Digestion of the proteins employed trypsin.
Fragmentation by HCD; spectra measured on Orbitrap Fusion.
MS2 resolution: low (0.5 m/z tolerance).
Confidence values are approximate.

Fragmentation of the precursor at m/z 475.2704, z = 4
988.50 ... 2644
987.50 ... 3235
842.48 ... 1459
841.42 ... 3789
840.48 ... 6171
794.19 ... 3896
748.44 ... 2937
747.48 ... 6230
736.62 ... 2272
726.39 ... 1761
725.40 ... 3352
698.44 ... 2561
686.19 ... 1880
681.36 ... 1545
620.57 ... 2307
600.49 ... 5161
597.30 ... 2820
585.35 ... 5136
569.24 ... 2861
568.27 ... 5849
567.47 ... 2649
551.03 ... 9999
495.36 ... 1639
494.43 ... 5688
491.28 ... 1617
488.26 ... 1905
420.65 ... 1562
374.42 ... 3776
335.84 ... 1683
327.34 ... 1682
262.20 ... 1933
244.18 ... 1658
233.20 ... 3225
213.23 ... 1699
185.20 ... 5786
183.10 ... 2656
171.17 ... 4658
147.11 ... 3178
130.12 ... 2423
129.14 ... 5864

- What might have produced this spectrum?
  #1 VVLDTMKNIHPIYNIK 0.99

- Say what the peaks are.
  747.48 y6+, 129.14 y1-H2O+, 600.49 y15+++, 171.17 a2+, 794.19 y13++, 374.42 y3+, 147.11 y1+, 748.44 y6+ isotope, 567.47 b10-H2O++ or y14+++, 620.57 y10++, 736.62 y12++, 686.19 y11++, 681.36 b12++

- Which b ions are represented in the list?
  b12.

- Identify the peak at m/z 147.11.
  m/z 147.11, ion y1+, the last residue (K), charge 1+.

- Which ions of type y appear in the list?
  y1, y3, y6, y10, y11, y12, y13 and y15.